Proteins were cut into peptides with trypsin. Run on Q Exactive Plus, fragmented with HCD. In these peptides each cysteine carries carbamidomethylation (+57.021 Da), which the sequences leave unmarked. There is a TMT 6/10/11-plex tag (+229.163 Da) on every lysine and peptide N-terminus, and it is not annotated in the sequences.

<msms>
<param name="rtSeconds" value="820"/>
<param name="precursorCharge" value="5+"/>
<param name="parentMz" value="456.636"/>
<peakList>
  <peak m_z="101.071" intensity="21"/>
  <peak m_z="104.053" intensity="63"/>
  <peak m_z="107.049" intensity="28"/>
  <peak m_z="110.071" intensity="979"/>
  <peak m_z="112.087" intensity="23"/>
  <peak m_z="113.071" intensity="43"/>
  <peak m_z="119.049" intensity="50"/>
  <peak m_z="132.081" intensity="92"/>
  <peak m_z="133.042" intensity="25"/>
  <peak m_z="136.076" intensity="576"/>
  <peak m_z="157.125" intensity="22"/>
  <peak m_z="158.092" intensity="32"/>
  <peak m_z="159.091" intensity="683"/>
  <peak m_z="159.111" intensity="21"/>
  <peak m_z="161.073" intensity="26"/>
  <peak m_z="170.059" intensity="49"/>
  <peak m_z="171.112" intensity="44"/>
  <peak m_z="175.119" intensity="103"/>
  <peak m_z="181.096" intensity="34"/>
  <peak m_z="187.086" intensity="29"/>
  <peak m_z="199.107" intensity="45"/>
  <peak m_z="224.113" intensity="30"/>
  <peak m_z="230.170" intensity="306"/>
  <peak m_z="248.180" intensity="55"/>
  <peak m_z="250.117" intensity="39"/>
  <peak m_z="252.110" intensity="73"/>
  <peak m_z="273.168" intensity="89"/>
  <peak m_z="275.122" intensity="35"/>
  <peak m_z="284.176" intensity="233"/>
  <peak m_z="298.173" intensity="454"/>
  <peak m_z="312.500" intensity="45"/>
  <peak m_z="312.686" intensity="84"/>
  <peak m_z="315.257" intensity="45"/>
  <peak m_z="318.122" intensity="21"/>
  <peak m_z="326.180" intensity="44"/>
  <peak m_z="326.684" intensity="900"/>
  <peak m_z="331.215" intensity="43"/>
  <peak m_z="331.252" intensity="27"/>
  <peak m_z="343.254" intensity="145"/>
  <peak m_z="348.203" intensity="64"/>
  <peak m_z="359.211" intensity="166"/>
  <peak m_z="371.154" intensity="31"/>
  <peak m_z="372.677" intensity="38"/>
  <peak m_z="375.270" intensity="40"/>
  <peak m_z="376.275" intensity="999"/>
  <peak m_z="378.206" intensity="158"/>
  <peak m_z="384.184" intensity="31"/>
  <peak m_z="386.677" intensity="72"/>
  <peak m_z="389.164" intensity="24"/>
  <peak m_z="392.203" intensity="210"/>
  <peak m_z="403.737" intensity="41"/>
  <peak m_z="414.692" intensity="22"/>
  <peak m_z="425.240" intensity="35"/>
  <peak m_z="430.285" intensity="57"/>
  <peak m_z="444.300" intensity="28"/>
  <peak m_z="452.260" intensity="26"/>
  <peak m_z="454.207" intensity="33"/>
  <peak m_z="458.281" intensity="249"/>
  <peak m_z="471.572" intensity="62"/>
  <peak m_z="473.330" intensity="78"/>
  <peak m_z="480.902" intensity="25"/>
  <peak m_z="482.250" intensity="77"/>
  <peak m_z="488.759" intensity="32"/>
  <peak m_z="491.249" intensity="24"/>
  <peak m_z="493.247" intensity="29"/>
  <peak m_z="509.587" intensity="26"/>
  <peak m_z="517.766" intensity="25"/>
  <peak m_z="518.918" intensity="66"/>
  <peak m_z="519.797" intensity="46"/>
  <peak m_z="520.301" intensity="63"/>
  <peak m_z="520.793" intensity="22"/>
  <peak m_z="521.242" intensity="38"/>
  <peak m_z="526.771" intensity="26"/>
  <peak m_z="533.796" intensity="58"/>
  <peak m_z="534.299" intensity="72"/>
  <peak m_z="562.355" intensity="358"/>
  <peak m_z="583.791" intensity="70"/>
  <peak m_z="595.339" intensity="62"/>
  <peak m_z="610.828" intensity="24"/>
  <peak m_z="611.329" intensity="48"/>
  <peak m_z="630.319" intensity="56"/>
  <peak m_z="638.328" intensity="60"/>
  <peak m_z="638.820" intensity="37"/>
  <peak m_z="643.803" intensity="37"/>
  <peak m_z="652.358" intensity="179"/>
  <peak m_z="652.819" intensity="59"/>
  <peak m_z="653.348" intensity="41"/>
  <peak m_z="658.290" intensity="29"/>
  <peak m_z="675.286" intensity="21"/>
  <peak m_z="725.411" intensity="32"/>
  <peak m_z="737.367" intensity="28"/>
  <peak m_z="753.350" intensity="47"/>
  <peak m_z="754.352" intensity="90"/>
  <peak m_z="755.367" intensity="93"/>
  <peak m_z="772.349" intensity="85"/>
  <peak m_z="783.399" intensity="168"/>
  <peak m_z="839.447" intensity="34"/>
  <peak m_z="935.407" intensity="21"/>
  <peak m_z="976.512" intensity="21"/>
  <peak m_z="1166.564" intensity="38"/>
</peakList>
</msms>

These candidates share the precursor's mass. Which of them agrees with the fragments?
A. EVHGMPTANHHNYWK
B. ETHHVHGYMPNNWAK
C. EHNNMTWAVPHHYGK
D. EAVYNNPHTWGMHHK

A

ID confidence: almost certain, 99%
Explained peaks:
104.053: immonium M
110.071: immonium H
136.076: immonium Y
159.091: immonium W
171.112: int PT-CO
181.096: int PT-H2O
199.107: int PT
224.113: int NH-CO
230.170: intact tag
252.110: int NH
273.168: y2-NH3++
275.122: int HH
298.173: b3++
326.180: y5+++
326.684: b4++
331.215: a1+
359.211: b1+
376.275: y1+
384.184: int PTAN
389.164: int NHH
392.203: b5++
430.285: a2+
458.281: b2+
480.902: b11+++
482.250: b7-H2O++
488.759: y5++
491.249: b7++
517.766: b8-H2O++
518.918: b12+++
521.242: int PTANH
526.771: b8++
562.355: y2+
583.791: b9++
595.339: b3+
643.803: b10-NH3++
652.358: b4+
725.411: y3+
783.399: b5+
839.447: y4+
976.512: y5+
1166.564: b9+